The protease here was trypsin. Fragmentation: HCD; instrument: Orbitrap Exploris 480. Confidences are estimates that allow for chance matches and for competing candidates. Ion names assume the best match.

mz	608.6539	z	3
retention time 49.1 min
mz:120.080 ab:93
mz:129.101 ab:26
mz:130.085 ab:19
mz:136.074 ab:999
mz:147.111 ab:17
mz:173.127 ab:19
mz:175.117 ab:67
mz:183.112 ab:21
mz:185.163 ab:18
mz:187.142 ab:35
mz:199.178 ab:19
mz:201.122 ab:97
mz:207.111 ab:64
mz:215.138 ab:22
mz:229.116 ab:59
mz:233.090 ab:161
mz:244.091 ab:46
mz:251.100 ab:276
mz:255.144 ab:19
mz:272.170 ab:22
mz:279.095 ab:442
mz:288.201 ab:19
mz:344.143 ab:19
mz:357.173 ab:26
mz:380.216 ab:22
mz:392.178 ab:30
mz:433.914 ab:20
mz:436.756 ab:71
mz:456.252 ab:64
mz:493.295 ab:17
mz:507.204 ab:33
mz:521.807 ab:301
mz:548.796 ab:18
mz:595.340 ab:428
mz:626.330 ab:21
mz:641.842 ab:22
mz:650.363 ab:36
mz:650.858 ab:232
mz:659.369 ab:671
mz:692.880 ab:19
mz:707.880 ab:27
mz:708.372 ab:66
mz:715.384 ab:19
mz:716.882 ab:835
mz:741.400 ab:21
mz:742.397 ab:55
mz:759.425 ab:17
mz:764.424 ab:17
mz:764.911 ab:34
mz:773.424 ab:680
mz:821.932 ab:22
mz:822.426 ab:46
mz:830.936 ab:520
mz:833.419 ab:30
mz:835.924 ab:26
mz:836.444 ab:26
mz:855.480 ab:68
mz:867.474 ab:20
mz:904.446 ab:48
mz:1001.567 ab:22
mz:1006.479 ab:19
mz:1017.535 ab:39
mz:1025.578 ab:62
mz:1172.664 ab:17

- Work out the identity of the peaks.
  175.117  y1 +R
272.170  y2 +P
456.252  y4 +PS
759.425  y6 +FR
380.216  y6^2
436.756  y7^2 +I
493.295  y8^2 +I
521.807  y9^2 +G
595.340  y10^2 +F
659.369  y11^2 +Q
716.882  y12^2 +D
773.424  y13^2 +L
830.936  y14^2 +D
279.095  b2 +YD
392.178  b3 +L
507.204  b4 +D
255.144  y2-17
742.397  y6-17
855.480  y7-17
1025.578  y9-17
650.363  y11-18^2
650.858  y11-17^2
707.880  y12-18^2
708.372  y12-17^2
764.424  y13-18^2
764.911  y13-17^2
821.932  y14-18^2
822.426  y14-17^2
251.100  a2
201.122  int. DL-28
229.116  int. DL
244.091  int. DQ
344.143  int. DLD
357.173  int. LDQ
120.080  imm(F)
136.074  imm(Y)

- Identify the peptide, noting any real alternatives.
  YDLDQFGIIFRPSPR
Conf.: very high
Could also be: none found

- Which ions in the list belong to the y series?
  y1, y2, y4, y6, y7, y8, y9, y10, y11, y12, y13 and y14.

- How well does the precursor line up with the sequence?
  The m/z should be 608.6528 in theory, so the error is +1.8 ppm.

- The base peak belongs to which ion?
  The annotation at m/z 136.074 is imm(Y), which stands for the immonium ion of tyrosine.

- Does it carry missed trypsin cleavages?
  No site was missed.